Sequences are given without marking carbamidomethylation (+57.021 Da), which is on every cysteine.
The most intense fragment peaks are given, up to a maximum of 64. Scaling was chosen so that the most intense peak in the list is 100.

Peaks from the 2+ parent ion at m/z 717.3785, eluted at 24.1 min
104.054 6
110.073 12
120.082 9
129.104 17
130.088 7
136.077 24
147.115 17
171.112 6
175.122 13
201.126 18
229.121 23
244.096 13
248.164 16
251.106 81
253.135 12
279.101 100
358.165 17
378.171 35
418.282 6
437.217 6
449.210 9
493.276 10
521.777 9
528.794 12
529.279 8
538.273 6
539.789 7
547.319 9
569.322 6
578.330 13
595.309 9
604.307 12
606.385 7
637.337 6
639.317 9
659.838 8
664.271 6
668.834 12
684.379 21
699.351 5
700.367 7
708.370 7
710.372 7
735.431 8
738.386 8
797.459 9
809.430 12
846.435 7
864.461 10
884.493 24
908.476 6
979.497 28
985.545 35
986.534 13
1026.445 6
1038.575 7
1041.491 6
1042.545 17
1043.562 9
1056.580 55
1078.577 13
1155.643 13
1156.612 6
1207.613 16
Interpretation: DYVATSIHEAVTK - 99%
Modified residues: none | Theoretical neutral mass: 1432.7198 Da | Matched intensity: 59% | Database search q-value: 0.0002 | From protein: Aspartate aminotransferase, cytoplasmic (GOT1, P17174) | Peptide ends: one end was not made by the enzyme | Order taken from the database: D1-Y2, E9-V11
Explained peaks:
mz,ion
279.101,b2
251.106,a2
1056.580,y10
378.171,b3
985.545,y9
884.493,y8
136.077,immonium Y
684.379,y6
201.126,internal SI
147.115,y1
129.104,y1-H2O
248.164,y2
578.330,y11²⁺
1155.643,y11
110.073,immonium H
528.794,y10²⁺
493.276,y9²⁺
797.459,y7
449.210,b4
547.319,y5
130.088,y1-NH3
1038.575,y10-H2O
708.370,p-H2O²⁺
437.217,internal HEAV
569.322,y11-H2O²⁺

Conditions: The sample was prepared from Homo sapiens. The sample: strain: HK-2; material: cells; treatment: sodium oxalate. The peptides come from proteins digested with trypsin. How were the spectra acquired? On Q Exactive, using HCD.